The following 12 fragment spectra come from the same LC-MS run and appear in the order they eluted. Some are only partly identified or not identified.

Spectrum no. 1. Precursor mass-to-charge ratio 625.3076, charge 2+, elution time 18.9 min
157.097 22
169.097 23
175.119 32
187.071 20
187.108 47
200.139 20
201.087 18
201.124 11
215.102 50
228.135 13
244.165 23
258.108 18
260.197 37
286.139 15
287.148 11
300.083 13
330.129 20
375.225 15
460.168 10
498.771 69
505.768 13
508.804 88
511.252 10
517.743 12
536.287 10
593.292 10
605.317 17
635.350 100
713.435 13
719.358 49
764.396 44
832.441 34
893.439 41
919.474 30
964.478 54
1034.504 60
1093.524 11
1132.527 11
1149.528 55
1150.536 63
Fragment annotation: y2 +IK = 260.197 | y3 +D = 375.225 | y5 +TE = 605.317 | y6 +N = 719.358 | y7 +L = 832.441 | y8 +S = 919.474 | y9 +D = 1034.504 | y10 +D = 1149.528 | b2 +VD = 215.102 | b3 +D = 330.129 | a2 = 187.108 | int(NTED) = 460.168 | y10+i = 1150.536
Possible identities:
1. VDDSLNTEDIK picked at isotope +1 (90%)
Formula: C51H85N13O23; Theoretical neutral mass: 1247.5881 Da

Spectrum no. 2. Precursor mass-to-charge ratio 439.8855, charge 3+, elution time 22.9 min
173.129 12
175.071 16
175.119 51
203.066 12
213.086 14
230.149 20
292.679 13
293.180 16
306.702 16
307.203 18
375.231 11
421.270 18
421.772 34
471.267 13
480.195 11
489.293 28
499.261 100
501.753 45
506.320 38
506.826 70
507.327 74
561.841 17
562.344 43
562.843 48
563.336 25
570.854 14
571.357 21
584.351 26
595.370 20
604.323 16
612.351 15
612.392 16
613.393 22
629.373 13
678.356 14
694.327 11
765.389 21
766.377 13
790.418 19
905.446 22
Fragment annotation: y3 +WRK = 489.293 | y4 +D = 604.323 | y6 +SV = 790.418 | y7 +D = 905.446 | y8^2 +P = 501.753 | b2 +DS = 203.066 | a2 = 175.071
Possible identities:
1. DSLPDSVDWRK (99%)
Formula: C57H88N16O20; Theoretical neutral mass: 1316.6361 Da

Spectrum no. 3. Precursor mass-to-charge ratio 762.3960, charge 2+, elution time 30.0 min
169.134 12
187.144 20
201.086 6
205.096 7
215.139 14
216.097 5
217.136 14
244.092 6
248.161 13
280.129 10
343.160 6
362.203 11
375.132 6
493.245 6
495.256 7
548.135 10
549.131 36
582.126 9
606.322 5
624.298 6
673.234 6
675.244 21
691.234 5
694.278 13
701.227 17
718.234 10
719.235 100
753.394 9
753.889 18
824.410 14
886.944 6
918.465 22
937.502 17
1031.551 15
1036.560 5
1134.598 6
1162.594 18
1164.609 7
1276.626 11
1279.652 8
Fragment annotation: y4 = 495.256 | y5 +E = 624.298 | y7 +TV = 824.410 | y8 +I = 937.502 | y9 +V = 1036.560 | y10 +Q = 1164.609 | y11 +D = 1279.652 | a2 = 217.136 | precursor-H2O^2 = 753.394 | precursor-NH3^2 = 753.889
Possible identities:
1. LMDQVITVEYANK (95%)
Formula: C67H110N16O22S; Theoretical neutral mass: 1522.7701 Da

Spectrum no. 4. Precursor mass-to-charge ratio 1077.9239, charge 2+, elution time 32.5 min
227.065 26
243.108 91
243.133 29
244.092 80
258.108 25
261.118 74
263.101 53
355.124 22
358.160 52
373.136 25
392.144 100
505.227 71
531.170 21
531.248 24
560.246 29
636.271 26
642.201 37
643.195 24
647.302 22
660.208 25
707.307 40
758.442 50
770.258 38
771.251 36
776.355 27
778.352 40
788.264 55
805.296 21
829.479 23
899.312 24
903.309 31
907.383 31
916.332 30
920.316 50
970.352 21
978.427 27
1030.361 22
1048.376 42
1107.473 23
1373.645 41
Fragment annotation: y2 +QN = 261.118 | y7 = 805.296 | y8 +N[Deamidated] = 920.316 | y9 +Q = 1048.376 | b2 +FD = 263.101 | b3 +E = 392.144 | b4 +L = 505.227 | b5 +M = 636.271 | b6 +A = 707.307 | b7 +A = 778.352 | b8 +E = 907.383 | b9 +A = 978.427 | b10 +E = 1107.473 | y2-H2O = 243.108 | y2-NH3 = 244.092 | y3-NH3 = 373.136 | y7-NH3 = 788.264 | y8-NH3 = 903.309 | y9-H2O = 1030.361 | int(EL) = 243.133 | int(EQ) = 258.108 | int(DEL) = 358.160
Possible identities:
1. FDELMAAEAEQN[Deamidated]GDNEEQN (85%)
2. FDELMAAEAEQNGDN[Deamidated]EEQN (10%)
Formula: C86H127N23O40S; Theoretical neutral mass: 2153.8331 Da

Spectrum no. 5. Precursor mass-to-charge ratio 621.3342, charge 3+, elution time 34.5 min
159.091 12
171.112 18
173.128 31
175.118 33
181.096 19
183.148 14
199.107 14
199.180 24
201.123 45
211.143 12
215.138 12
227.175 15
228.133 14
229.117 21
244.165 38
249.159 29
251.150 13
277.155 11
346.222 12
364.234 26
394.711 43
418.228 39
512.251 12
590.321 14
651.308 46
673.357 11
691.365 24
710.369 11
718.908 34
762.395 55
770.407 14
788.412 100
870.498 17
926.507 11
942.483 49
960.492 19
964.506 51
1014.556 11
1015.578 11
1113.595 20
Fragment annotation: y4 = 418.228 | y6 +AT = 590.321 | y7 +T = 691.365 | y8 +P = 788.412 | y8^2 = 394.711 | b2 +HI = 251.150 | b3 +L = 364.234 | b6 +PWD = 762.395 | b8 +PT = 960.492 | y7-H2O = 673.357 | y8-H2O = 770.407 | b3-H2O = 346.222 | b8-H2O = 942.483 | int(PT-CO) = 171.112 | int(PT-H2O) = 181.096 | int(LP-CO) = 183.148 | int(PT) = 199.107 | int(IL-CO) = 199.180 | int(LP) = 211.143 | int(TI) = 215.138 | int(IL) = 227.175 | int(LPWD) = 512.251 | Imm-W = 159.091
Possible identities:
1. HILPWDPTIPTATPSSK picked at isotope +1 (99%)
Formula: C86H133N21O25; Theoretical neutral mass: 1859.9781 Da

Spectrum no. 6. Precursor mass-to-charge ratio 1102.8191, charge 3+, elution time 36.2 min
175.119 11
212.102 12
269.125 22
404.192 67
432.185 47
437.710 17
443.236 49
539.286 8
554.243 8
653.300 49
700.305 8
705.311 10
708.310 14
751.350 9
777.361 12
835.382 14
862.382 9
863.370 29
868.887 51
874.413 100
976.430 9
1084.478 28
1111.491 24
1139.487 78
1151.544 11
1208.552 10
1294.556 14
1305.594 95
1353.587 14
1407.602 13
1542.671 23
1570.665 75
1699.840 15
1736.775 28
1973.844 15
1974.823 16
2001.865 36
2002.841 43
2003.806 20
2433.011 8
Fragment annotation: none
Possible identities: no confident match

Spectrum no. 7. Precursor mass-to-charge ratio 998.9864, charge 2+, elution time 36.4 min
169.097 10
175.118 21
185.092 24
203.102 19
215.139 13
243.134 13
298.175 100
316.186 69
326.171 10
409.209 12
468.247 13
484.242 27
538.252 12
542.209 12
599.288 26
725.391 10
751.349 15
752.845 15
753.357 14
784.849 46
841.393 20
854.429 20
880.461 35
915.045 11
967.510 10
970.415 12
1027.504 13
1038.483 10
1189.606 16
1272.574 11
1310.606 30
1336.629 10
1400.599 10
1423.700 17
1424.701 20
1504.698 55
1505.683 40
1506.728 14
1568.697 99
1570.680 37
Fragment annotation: y4 = 468.247 | y5 +M = 599.288 | y8 +PAI = 880.461 | y9 +M[Oxidation] = 1027.504 | y12 +EED = 1400.599 | y14 +PA = 1568.697 | y14^2 = 784.849 | y15^2 +L = 841.393 | b2 +TT = 203.102 | b3 +I = 316.186 | y14-CH4SO = 1504.698 | b2-H2O = 185.092 | b3-H2O = 298.175 | int(PA) = 169.097 | int(TI) = 215.139 | int(PAEED) = 542.209
Possible identities:
1. TTILPAEEDM[Oxidation]PAIMSSFK (40%)

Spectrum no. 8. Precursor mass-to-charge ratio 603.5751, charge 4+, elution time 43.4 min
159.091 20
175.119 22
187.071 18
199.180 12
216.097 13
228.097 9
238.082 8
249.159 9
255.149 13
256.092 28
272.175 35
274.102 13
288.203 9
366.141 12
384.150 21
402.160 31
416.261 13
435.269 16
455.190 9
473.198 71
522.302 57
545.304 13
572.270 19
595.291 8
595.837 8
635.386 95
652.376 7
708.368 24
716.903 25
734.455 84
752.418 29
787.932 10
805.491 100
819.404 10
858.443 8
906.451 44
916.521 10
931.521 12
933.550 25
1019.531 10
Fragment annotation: y1 +R = 175.119 | y3 +LQ = 416.261 | y4 +E = 545.304 | y5 +Y = 708.368 | b11^2 = 595.837 | b12^2 +L = 652.376 | b13^2 +E = 716.903 | b14^2 +A = 752.418 | b15^2 +A = 787.932 | y6-NH3 = 819.404
Possible identities:
1. LAATHVALRQELEAAQYELQR picked at isotope +1 (95%)
Formula: C105H172N32O33; Theoretical neutral mass: 2409.2765 Da

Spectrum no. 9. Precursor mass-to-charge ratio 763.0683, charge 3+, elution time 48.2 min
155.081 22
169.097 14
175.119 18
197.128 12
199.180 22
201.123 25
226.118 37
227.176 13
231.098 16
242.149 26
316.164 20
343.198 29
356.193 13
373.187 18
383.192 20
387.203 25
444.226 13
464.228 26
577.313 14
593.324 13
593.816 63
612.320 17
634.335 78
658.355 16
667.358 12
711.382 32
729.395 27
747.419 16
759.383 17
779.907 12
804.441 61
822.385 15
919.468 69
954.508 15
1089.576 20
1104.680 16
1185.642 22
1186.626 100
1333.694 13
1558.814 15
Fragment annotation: y1 +R = 175.119 | y4 +SMA = 464.228 | y5 +I = 577.313 | y6 +G = 634.335 | y7 +L = 747.419 | y8 +G = 804.441 | y9 +N[Deamidated] = 919.468 | y11 +GL = 1089.576 | y12 +P = 1186.626 | y12^2 = 593.816 | y13 +F = 1333.694 | y13^2 = 667.358 | y15 +PQ = 1558.814 | y15^2 = 779.907 | b3 +AAV = 242.149 | b4 +T = 343.198 | b7 +PAF = 658.355 | b8 +A = 729.395 | b10 +PQ = 954.508 | b8-H2O = 711.382 | int(PG) = 155.081 | int(PA) = 169.097 | int(VT) = 201.123 | int(PQ) = 226.118 | int(PAF) = 316.164 | int(PQF) = 373.187 | int(PGLN[Deamidated]) = 383.192 | int(PAFA) = 387.203 | int(FAPQ) = 444.226
Possible identities:
1. AAVTPAFAPQFPGLN[Deamidated]GLGISMAR (99%)
Formula: C104H163N27O29S; Theoretical neutral mass: 2286.1831 Da

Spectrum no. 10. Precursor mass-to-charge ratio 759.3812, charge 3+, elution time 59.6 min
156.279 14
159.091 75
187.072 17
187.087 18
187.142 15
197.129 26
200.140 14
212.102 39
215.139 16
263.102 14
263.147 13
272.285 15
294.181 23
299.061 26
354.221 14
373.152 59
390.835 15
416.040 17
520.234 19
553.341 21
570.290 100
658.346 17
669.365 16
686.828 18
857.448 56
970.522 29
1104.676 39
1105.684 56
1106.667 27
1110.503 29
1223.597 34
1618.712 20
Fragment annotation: y4 = 570.290 | y5 +V = 669.365 | y7 +ST = 857.448 | y8 +L = 970.522 | b2 +DA = 187.072 | b3 +W = 373.152 | Imm-W = 159.091
Possible identities:
1. DAWIFDIDDTLLSTVPYYK picked at isotope +1 (90%)
Formula: C108H155N21O33; Theoretical neutral mass: 2274.1096 Da

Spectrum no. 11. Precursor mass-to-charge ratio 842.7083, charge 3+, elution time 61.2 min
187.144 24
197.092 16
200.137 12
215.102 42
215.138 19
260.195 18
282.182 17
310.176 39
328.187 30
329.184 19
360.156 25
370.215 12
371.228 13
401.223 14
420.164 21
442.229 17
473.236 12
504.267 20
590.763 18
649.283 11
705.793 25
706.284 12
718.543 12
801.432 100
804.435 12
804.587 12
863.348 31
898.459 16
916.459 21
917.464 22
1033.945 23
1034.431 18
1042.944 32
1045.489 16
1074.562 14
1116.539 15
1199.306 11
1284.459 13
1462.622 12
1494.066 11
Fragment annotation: none
Possible identities: unidentified

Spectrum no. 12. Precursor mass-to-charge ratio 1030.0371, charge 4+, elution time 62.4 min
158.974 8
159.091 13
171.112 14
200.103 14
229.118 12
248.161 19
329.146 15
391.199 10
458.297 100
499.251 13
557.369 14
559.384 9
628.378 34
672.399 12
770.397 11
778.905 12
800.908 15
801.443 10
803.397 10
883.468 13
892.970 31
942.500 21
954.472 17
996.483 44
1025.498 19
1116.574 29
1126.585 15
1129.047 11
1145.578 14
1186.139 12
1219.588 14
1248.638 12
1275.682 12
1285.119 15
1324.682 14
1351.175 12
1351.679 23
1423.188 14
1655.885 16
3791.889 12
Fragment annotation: y2 +TK = 248.161 | y4 +PL = 458.297 | y5 +V = 557.369 | y6 +D = 672.399 | y10 = 1116.574 | b2 +AQ = 200.103 | b3 +E = 329.146 | b5 +AV = 499.251 | b11 = 1126.585 | b15^2 = 778.905 | b16 +V = 1655.885 | b17^2 +E = 892.970 | b18^2 +V = 942.500 | y8-NH3 = 883.468 | b13-H2O = 1324.682 | b15-NH3^2 = 770.397 | int(AV) = 171.112 | int(VE) = 229.118 | int(LYN) = 391.199
Possible identities:
1. AQEAVVGARPFSETLVEVLYNINEQLQTDDIDVPLTK picked at isotope +2 (80%)

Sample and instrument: The sample comes from Nicotiana benthamiana. Sample details: material: leaf. Digestion was done with trypsin. The instrument in this experiment was Q Exactive; ions were fragmented by HCD.